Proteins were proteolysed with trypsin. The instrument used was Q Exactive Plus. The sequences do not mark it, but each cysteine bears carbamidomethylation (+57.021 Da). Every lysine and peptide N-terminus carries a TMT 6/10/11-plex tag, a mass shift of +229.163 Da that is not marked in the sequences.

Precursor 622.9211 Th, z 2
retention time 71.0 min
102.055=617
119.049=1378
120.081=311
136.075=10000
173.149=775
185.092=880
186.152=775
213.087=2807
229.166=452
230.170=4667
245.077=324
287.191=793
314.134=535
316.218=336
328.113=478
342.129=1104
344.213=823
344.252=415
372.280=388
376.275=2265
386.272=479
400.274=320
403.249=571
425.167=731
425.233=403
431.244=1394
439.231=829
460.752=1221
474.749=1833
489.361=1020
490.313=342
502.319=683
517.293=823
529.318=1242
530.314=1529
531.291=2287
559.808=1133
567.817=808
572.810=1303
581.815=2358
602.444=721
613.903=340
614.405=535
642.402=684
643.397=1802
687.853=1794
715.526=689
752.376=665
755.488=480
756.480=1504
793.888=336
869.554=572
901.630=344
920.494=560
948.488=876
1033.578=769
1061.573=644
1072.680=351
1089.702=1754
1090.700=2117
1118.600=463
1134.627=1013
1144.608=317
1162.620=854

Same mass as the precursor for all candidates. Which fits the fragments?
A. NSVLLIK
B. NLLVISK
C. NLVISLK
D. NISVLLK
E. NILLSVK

A, which is NSVLLIK.

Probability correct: 99%
Assignments: y1 at 376.275, y2 at 489.361, y3 at 602.444, y4 at 715.526, y6 at 901.630, b1 at 344.213, b2 at 431.244, b3 at 530.314, b4 at 643.397, b5 at 756.480, a1 at 316.218, a2 at 403.249, a3 at 502.319, precursor-NH3++ at 614.405, intact tag at 230.170